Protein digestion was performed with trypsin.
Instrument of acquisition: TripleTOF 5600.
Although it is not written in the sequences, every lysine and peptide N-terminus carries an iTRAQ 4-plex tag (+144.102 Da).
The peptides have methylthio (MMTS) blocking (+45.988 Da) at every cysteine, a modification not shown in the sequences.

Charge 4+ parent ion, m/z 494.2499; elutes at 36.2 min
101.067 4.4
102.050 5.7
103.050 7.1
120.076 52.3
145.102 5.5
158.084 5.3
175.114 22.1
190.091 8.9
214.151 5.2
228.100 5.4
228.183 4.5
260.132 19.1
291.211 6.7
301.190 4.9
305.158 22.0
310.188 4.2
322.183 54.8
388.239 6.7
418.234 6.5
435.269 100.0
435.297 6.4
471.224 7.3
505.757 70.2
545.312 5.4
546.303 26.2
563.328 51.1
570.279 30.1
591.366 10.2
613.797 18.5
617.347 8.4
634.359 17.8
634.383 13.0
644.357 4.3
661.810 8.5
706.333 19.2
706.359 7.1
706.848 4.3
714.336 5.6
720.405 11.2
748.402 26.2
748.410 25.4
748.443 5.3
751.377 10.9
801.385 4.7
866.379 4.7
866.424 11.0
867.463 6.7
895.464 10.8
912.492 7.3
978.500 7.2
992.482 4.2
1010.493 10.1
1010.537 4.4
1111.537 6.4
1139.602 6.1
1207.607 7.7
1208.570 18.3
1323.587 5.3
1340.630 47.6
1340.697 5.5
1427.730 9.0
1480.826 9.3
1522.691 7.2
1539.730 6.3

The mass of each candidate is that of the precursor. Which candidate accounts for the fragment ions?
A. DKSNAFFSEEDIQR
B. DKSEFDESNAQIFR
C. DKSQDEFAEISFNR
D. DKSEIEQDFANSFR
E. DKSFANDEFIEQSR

The answer is B. Count of matched b and y ions: 2 for A, 15 for B, 2 for C, 5 for D and 3 for E.

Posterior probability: 99%
Marked peaks: 260.13 (b1), 305.16 (y2-NH3), 310.19 (b3^2), 322.18 (y2), 435.27 (y3), 505.76 (b6^2), 546.30 (y4-NH3), 563.33 (y4), 570.28 (b7^2), 591.37 (a3), 613.80 (b8^2), 617.35 (y5-NH3), 634.36 (y5), 661.81 (b9-H2O^2), 706.33 (b10^2), 748.41 (b4), 895.46 (b5), 992.48 (b6-H2O), 1010.49 (b6), 1208.57 (b8-H2O), 1323.59 (b9-NH3), 1340.63 (b9), 1522.69 (b11-NH3), 1539.73 (b11)